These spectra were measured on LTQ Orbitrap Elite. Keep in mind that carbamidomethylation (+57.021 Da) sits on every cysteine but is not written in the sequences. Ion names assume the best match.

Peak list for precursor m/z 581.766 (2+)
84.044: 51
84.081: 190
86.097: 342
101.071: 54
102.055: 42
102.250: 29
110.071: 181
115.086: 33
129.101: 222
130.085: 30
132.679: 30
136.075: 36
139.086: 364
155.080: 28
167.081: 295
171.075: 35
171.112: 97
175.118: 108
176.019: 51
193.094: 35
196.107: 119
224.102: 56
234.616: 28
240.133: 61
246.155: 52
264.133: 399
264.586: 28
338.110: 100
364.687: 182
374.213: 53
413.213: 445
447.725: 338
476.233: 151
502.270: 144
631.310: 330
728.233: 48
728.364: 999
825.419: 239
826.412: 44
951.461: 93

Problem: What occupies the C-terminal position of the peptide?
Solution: Arginine, symbol R.

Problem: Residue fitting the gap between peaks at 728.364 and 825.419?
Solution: The match is proline (P): gap 97.055, residue mass 97.053.

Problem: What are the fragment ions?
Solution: 175.118 y1, 246.155 y2, 374.213 y3, 502.270 y4, 631.310 y5, 728.364 y6, 364.687 y6^2+, 825.419 y7, 413.213 y7^2+, 171.112 b2, 338.110 b3, 447.725 y8-98^2+, 951.461 y9-98, 476.233 y9-98^2+, 240.133 b3-98, 84.044 imm E-18, 86.097 imm L/I, 101.071 imm Q, 102.055 imm E, 826.412 y7 isotope

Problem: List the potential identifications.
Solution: IGS[Phospho]PPEQQAR
P(correct): 0.99
Runners-up: n/a

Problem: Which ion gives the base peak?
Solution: m/z 728.364 is y6: the last 6 residues (PEQQAR), charge 1+.